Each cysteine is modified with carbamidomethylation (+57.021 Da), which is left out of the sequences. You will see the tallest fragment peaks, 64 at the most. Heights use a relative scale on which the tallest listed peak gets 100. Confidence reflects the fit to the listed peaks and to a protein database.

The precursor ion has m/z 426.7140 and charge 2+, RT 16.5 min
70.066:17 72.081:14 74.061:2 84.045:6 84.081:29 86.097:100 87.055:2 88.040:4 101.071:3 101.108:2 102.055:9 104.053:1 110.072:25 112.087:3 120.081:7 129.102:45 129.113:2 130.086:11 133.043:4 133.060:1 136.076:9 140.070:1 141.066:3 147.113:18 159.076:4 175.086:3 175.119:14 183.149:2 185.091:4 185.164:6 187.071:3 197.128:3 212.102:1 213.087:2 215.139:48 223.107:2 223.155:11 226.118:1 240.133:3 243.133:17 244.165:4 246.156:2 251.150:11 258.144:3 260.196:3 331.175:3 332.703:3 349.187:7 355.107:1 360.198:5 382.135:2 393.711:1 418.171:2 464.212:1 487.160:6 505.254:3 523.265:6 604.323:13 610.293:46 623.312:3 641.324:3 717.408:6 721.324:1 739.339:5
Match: LESYNAR - confident, 99%
Formula: C36H57N11O13
Explained intensity: 48%
Backbone bonds with an ion: 6 of 6
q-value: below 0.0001
Organism: Nasonia vitripennis
Stretches of unproven order: none
Peak labels:
70.066 17 ?
72.081 14 ?
74.061 2 ?
84.045 6 imm E-H2O
84.081 29 ?
86.097 100 imm L/I
87.055 2 imm N
88.040 4 ?
101.071 3 ?
101.108 2 ?
102.055 9 imm E
104.053 1 ?
110.072 25 ?
112.087 3 imm R-NH3
120.081 7 ?
129.102 45 ?
129.113 2 imm R
130.086 11 ?
133.043 4 ?
133.060 1 ?
136.076 9 imm Y
140.070 1 ?
141.066 3 ?
147.113 18 ?
159.076 4 ?
175.086 3 ?
175.119 14 y1
183.149 2 ?
185.091 4 ?
185.164 6 ?
187.071 3 ?
197.128 3 ?
212.102 1 ?
213.087 2 ?
215.139 48 a2
223.107 2 ?
223.155 11 ?
226.118 1 ?
240.133 3 ?
243.133 17 b2
244.165 4 ?
246.156 2 y2
251.150 11 ?
258.144 3 ?
260.196 3 ?
331.175 3 ?
332.703 3 ?
349.187 7 ?
355.107 1 ?
360.198 5 y3
382.135 2 ?
393.711 1 ?
418.171 2 ?
464.212 1 ?
487.160 6 ?
505.254 3 y4-H2O
523.265 6 y4
604.323 13 ?
610.293 46 y5
623.312 3 ?
641.324 3 ?
717.408 6 ?
721.324 1 y6-H2O
739.339 5 y6

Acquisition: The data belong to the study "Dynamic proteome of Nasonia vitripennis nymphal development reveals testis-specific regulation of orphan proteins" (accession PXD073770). Source species: Nasonia vitripennis. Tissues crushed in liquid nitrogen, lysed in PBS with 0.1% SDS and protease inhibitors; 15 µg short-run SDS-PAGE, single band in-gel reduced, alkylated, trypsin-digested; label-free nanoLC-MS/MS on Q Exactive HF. Proteolytic enzyme: trypsin. The instrument in this experiment was Q Exactive HF.